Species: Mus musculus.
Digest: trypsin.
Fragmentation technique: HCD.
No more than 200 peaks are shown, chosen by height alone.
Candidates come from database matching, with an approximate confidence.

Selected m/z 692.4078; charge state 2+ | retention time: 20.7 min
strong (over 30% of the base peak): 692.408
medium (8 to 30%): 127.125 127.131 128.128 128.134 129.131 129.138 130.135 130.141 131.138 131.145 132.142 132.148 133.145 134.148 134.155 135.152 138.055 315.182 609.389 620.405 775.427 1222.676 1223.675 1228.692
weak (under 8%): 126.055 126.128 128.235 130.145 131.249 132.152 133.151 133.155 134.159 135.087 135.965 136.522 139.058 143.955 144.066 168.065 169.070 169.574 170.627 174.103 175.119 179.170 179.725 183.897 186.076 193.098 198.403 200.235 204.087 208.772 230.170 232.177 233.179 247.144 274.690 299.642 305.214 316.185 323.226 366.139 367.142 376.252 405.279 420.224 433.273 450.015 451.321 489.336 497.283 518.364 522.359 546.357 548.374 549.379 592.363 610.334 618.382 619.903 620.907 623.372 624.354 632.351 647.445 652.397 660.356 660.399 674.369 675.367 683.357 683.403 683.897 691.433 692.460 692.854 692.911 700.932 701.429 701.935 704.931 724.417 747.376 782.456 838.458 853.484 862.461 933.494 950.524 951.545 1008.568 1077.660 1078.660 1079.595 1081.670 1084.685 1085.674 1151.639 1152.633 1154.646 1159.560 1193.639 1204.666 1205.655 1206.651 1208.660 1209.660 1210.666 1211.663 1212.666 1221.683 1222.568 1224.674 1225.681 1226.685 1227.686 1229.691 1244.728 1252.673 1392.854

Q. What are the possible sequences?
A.
  (tmtpro)-QLNDSAK(tmtpro) | 99%

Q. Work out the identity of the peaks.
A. 126.13 [reporter ion] | 127.13 [reporter ion] | 127.13 [reporter ion] | 128.13 [reporter ion] | 128.13 [reporter ion] | 129.13 [reporter ion] | 129.14 [reporter ion] | 130.14 [reporter ion] | 130.14 [reporter ion] | 130.15 [reporter ion] | 131.14 [reporter ion] | 131.15 [reporter ion] | 132.14 [reporter ion] | 132.15 [reporter ion] | 132.15 [reporter ion] | 133.15 [reporter ion] | 133.15 [reporter ion] | 133.16 [reporter ion] | 134.15 [reporter ion] | 134.16 [reporter ion] | 134.16 [reporter ion] | 135.15 [reporter ion] | 305.21 [tag ion] | 405.28 [a1] | 433.27 [b1] | 451.32 [y1] | 518.36 [a2] | 522.36 [y2] | 546.36 [b2] | 592.36 [y3-NH3] | 609.39 [y3] | 660.40 [b3] | 683.40 [precursor-H2O++] | 683.90 [precursor-NH3++] | 692.41 [precursor++] | 692.91 [precursor++ M+1] | 724.42 [y4] | 775.43 [b4] | 838.46 [y5] | 862.46 [b5] | 933.49 [b6] | 951.55 [y6]

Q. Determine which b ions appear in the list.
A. b1, b2, b3, b4, b5 and b6.

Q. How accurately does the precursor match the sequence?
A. theoretical_mz=692.4080; error=-0.3 ppm.